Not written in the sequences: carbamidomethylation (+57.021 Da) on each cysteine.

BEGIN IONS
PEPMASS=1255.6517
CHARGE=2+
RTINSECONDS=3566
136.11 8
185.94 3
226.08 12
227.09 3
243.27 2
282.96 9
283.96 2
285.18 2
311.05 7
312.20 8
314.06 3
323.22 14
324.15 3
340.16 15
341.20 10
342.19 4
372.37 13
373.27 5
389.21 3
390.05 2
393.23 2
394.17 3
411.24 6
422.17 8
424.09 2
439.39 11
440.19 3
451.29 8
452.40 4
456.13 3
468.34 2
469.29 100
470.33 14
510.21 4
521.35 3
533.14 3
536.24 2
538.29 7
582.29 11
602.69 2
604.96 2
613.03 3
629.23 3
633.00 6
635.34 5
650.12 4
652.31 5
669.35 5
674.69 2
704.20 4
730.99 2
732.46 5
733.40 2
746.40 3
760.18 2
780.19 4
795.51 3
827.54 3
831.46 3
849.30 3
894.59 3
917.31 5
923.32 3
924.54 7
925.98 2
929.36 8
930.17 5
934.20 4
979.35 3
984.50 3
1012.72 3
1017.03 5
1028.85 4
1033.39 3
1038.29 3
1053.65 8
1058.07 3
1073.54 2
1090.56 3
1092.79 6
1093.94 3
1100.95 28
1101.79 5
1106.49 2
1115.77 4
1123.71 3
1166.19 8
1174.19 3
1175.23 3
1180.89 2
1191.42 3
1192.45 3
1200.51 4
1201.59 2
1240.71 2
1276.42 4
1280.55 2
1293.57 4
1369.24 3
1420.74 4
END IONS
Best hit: YFPAGNVVNQGYFEENVLPPKK - probable
Modified residues: none
Formula: C118H172N28O33
Precursor mass error: +9.8 ppm
Intensity explained: 42%
Bond coverage: 10 of 21
Source protein: Golgi-associated plant pathogenesis-related protein 1 (GLIPR2, A0A5G2QSD6)
Protein positions: 182-203
Neutral mass: 2509.289 Da
Marked peaks: 282.96 -> a2; 311.05 -> b2; 372.37 -> y3; 451.29 -> y4-H2O or a4; 469.29 -> y4; 470.33 -> y4 iso1; 536.24 -> b5; 582.29 -> y5; 732.46 -> b7-NH3; 733.40 -> b7-NH3 iso1; 795.51 -> y7; 831.46 -> b8-NH3; 924.54 -> y8; 1053.65 -> y9; 1073.54 -> b10-NH3; 1090.56 -> b10; 1100.95 -> y20 2+; 1200.51 -> y10; 1201.59 -> y10 iso1; 1293.57 -> b12-NH3; 1420.74 -> y12

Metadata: Sample from Sus scrofa domesticus. Sample conditions: strain: Duroc; material: seminal plasma extracellular vesicles; method: nano-LC C18, Orbitrap Fusion Lumos, positive mode, data-dependent acquisition. Cleaved with trypsin. The method of fragmentation was HCD. MS2 resolution: low (0.5 m/z tolerance).